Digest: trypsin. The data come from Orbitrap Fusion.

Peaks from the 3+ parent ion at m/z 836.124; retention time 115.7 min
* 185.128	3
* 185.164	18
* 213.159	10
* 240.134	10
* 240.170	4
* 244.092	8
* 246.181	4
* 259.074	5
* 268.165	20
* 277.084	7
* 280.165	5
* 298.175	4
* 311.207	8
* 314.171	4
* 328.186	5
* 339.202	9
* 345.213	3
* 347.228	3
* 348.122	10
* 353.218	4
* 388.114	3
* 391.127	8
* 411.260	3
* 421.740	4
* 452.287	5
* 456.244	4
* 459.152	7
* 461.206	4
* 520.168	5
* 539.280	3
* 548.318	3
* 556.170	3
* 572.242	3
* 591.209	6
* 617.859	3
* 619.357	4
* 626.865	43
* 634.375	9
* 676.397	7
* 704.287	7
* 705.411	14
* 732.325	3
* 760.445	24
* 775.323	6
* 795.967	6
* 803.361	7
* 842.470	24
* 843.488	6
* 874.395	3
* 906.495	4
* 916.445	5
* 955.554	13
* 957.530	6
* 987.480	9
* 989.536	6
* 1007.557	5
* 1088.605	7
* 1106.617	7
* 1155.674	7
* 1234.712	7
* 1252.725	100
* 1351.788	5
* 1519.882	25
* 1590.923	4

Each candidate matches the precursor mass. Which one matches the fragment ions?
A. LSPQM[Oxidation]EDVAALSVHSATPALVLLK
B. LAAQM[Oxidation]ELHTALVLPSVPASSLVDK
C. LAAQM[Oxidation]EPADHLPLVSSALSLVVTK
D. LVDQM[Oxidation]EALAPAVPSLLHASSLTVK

The answer is LVDQM[Oxidation]EALAPAVPSLLHASSLTVK, option D. b and y ions with a match: 2 for A, 1 for B, 2 for C and 23 for D.

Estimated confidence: 0.99
Fragment matches: 185.128 -> int AL, 185.164 -> a2, 213.159 -> b2, 240.134 -> int APA, 244.092 -> int DQ, 246.181 -> y2, 259.074 -> int M[Oxidation]E-H2O, 268.165 -> int PAV, 277.084 -> int M[Oxidation]E, 280.165 -> int PSL-H2O, 298.175 -> int PSL, 314.171 -> int EAL, 328.186 -> b3, 339.202 -> int APAV, 347.228 -> y3, 348.122 -> int M[Oxidation]EA, 353.218 -> int ALAP, 391.127 -> int DQM[Oxidation], 411.260 -> int PSLL, 421.740 -> y8^2, 456.244 -> b4, 461.206 -> int M[Oxidation]EAL, 520.168 -> int DQM[Oxidation]E, 539.280 -> b5-CH4SO, 548.318 -> int PSLLH, 617.859 -> y12-H2O^2, 619.357 -> int PSLLHA, 626.865 -> y12^2, 634.375 -> y6, 676.397 -> y13^2, 705.411 -> y7, 732.325 -> b6, 760.445 -> y15^2, 795.967 -> y16^2, 803.361 -> b7, 842.470 -> y8, 916.445 -> b8, 955.554 -> y9, 987.480 -> b9, 1155.674 -> y11, 1234.712 -> y12-H2O, 1252.725 -> y12, 1351.788 -> y13, 1519.882 -> y15, 1590.923 -> y16